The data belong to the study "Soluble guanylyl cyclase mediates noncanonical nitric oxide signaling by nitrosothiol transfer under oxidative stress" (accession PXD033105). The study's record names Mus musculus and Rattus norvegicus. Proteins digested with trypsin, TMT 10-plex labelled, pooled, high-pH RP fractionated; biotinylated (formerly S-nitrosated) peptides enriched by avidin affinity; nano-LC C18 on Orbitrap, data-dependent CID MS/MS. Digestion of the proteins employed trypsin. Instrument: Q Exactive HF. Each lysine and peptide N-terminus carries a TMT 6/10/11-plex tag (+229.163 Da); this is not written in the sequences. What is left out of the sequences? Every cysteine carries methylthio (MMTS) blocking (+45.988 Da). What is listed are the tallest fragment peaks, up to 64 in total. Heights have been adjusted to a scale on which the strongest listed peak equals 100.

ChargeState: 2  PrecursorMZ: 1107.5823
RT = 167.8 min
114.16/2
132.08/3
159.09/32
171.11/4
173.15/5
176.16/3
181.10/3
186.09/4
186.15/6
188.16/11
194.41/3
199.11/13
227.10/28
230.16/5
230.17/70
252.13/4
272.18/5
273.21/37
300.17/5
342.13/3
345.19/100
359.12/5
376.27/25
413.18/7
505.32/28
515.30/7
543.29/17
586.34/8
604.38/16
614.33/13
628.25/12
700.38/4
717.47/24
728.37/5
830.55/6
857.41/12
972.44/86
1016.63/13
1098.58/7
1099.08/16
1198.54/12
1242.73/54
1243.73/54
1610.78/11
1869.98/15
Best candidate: DPTANEDPEWILVEK [high, 99%]
Modified residues: only the fixed ones | Molecular formula: C94[13C]8H158N20[15N]2O32 | Calculated monoisotopic mass: 2213.1622 Da | Share of listed intensity explained: 90%
Peaks accounted for: b(1) = 345.19 | b(7) = 972.44 | cleaved tag = 230.17 | y(8)+i = 1243.73 | y(8) = 1242.73 | imm(W) = 159.09 | int. PE = 227.10 | y(2) = 505.32 | y(1) = 376.27 | y(4) = 717.47 | b(3) = 543.29 | y(3) = 604.38 | prec-NH3^2 = 1099.08 | y(14) = 1869.98 | b(4) = 614.33 | y(6) = 1016.63 | int. PT = 199.11 | b(9) = 1198.54 | b(6) = 857.41 | int. PTANED = 628.25 | b(12) = 1610.78 | a(4) = 586.34 | int. PEW = 413.18 | a(3) = 515.30 | prec-H2O^2 = 1098.58 | y(5) = 830.55 | int. WI = 300.17 | int. WI-CO = 272.18 | b(5) = 728.37 | int. NED = 359.12 | a(5) = 700.38 | int. AN = 186.09 | int. PT-CO = 171.11 | int. EDP = 342.13 | int. PT-H2O = 181.10